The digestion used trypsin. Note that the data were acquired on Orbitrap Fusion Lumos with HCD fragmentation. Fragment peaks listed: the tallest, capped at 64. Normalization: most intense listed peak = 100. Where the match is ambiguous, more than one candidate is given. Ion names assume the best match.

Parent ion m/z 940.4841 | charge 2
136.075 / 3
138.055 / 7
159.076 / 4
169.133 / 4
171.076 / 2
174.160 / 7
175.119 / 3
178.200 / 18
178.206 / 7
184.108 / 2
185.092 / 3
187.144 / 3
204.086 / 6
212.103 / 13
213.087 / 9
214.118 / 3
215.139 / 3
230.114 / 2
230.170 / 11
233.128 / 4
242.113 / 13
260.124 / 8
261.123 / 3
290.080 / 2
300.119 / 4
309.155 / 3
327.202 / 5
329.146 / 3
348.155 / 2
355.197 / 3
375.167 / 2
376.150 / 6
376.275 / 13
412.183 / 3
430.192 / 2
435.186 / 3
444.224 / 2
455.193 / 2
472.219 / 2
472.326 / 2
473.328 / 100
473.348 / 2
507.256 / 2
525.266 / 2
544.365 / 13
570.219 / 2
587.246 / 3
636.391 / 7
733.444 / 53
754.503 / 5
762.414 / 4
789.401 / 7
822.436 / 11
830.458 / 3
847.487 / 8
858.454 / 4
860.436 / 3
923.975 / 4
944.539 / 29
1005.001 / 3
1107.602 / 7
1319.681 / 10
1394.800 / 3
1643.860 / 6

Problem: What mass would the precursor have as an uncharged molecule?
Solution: Evaluating 2 × (m/z − 1.00728) gives 1878.954 Da.

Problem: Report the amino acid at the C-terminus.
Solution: K (lysine).

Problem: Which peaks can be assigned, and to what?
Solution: y1 +K[+229.1629] at 376.275 | y2 +P at 473.328 | y3 +Y at 636.391 | y4 +P at 733.444 | y5 +N at 847.487 | y6 +P at 944.539 | y7 +Y at 1107.602 | y9 +PD at 1319.681 | b2 +TG at 159.076 | b3 +T at 260.124 | y5-NH3 at 830.458 | b3-H2O at 242.113 | b4-H2O at 355.197 | internal PN-CO at 184.108 | internal SP at 185.092 | internal TI-CO at 187.144 | internal PN at 212.103 | internal PD at 213.087 | internal TI at 215.139 | internal YP-CO at 233.128 | internal YP at 261.123 | internal SPD at 300.119 | internal PNP at 309.155 | internal YPN at 375.167 | internal PDY at 376.150 | internal YPNP at 472.219 | internal PDYPN at 587.246 | Imm-Y at 136.075 | whole tag at 230.170

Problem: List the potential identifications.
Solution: TGTITSPDYPNPYPK[+229.1629] (firm, 99%)

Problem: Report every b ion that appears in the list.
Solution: b2 and b3.

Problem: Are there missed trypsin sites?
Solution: No, none.

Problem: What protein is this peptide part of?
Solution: Mannan-binding lectin serine protease 1 (Masp1, P98064), residues 199 to 213.

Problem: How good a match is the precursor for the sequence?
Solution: Since the calculated m/z is 940.4856, the error works out to -1.6 ppm.